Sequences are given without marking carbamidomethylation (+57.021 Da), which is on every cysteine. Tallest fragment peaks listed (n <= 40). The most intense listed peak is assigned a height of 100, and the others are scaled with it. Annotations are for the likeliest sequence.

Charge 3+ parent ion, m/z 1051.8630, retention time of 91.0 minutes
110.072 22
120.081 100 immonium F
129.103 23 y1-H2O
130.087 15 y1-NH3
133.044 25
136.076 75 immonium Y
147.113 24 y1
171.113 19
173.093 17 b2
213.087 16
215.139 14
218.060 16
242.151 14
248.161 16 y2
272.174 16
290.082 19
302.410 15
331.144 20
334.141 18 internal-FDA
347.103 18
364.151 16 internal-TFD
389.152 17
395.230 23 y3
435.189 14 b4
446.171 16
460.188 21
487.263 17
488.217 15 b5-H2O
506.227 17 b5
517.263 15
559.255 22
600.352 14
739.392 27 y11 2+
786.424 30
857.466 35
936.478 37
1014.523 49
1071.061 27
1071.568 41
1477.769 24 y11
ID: ATFDAISK[+114.0429]TYSYLTPDLWK[+114.0429]ETVFTK, 0.35

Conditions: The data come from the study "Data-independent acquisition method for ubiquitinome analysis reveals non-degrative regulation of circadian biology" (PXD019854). The sample originates from Homo sapiens. Sample conditions: strain: U2OS; material: cells; treatment: MG132 (proteasome inhibitor); dose: 10 µM; time: 4 h; medium: DMEM with 10% fetal bovine serum; extract: diGly (K-ε-GG) antibody enrichment; fraction: pool P1. Digestion enzyme: trypsin. Recorded with HCD fragmentation (instrument: Q Exactive).